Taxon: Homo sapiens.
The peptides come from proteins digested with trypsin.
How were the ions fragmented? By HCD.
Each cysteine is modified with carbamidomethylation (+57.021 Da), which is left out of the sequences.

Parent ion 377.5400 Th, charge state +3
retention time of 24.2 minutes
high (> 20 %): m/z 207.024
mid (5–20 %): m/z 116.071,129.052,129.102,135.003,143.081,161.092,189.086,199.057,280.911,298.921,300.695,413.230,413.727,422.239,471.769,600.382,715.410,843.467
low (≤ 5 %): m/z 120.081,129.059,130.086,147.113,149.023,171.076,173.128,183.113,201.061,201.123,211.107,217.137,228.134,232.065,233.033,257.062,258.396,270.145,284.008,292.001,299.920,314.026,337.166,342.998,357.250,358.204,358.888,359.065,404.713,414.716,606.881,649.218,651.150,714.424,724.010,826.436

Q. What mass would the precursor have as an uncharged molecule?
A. The neutral mass is 1129.598 Da, from (m/z − 1.00728) × 3.

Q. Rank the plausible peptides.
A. STVQN[Deamidated]SRPIK [fairly high, 90%]

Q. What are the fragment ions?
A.
y6	715.41
y7-NH3²⁺	413.73
y7-H2O²⁺	413.23
y8²⁺	471.77
y7²⁺	422.24
a2	161.09
y1-H2O	129.10
y5²⁺	300.70
y7	843.47
b2	189.09
y5	600.38
y1	147.11
b3-H2O	270.15
y1-NH3	130.09
y7-NH3	826.44
y3	357.25
b2-H2O	171.08
y6²⁺	358.20

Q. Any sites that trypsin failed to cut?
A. There are none.

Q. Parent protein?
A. DnaJ homolog subfamily C member 1 (DNAJC1, Q96KC8), residues 392 to 401.

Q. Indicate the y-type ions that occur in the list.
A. y1, y3, y5, y6, y7 and y8.